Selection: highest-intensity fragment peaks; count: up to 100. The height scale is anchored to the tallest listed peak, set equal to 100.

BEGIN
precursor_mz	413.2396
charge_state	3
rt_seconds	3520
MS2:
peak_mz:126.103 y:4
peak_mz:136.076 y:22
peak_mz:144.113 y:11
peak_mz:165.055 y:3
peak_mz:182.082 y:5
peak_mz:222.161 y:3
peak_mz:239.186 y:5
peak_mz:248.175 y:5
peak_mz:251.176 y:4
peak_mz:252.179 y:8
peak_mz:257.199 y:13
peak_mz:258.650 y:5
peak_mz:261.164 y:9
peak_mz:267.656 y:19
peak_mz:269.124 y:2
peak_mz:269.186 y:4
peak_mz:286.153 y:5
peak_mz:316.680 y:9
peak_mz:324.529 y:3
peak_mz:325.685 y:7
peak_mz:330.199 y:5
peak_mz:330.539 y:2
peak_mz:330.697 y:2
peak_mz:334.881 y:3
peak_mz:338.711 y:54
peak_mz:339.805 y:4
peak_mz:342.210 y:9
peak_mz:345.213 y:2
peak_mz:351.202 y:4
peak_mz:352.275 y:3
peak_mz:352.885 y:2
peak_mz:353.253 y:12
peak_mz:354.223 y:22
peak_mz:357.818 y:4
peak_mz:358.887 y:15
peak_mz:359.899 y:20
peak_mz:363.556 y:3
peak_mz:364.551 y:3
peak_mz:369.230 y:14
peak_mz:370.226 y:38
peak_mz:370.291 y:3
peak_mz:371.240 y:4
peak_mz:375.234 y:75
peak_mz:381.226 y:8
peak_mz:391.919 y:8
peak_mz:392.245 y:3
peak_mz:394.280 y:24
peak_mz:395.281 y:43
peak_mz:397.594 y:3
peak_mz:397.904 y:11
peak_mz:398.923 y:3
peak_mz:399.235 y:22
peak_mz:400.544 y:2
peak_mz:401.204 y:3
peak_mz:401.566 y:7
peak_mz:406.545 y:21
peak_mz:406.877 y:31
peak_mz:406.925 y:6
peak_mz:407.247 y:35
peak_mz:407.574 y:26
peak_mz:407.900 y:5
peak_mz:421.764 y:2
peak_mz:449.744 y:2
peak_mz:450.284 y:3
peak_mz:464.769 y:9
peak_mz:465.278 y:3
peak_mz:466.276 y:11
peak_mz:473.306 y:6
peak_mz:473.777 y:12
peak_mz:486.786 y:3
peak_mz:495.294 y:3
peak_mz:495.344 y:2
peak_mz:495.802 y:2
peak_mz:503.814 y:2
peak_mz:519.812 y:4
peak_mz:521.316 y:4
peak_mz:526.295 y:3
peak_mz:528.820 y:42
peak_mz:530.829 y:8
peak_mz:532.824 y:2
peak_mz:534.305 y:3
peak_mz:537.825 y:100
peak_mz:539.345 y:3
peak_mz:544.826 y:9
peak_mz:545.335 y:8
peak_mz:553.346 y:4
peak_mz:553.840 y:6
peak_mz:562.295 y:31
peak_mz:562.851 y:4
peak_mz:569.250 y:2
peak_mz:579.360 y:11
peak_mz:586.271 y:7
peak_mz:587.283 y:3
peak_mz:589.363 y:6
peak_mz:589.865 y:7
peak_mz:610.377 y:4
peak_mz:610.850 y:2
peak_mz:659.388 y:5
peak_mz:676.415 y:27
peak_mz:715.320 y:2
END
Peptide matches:
1. ERLYPLRKY - 0.99
Modified residues: none; Chemical formula: C58H92N16O14; Precursor mass error: -0.7 ppm; Intensity explained: 29%; Bonds covered: 8 of 8; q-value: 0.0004; Protein: Large ribosomal subunit protein uL29 (RPL35, P42766); Location: 111-119; Precursor neutral mass: 1236.697 Da; Stretches of unproven order: none
Assigned peaks: 136.076 = imm Y, 182.082 = y1, 269.124 = b2-17, 286.153 = b2, 330.199 = y5-17^2, 338.711 = y5^2, 370.226 = y8^3, 371.240 = a3, 381.226 = b3-18, 399.235 = b3, 464.769 = b7^2, 466.276 = y3, 495.344 = int(PLRK), 519.812 = b8-18^2, 528.820 = b8^2, 534.305 = a4, 562.295 = b4, 579.360 = y4, 659.388 = y5-17, 676.415 = y5

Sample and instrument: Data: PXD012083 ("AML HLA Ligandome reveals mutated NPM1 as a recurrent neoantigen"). The sample originates from Homo sapiens. Protease: none. Fragmentation technique: CID.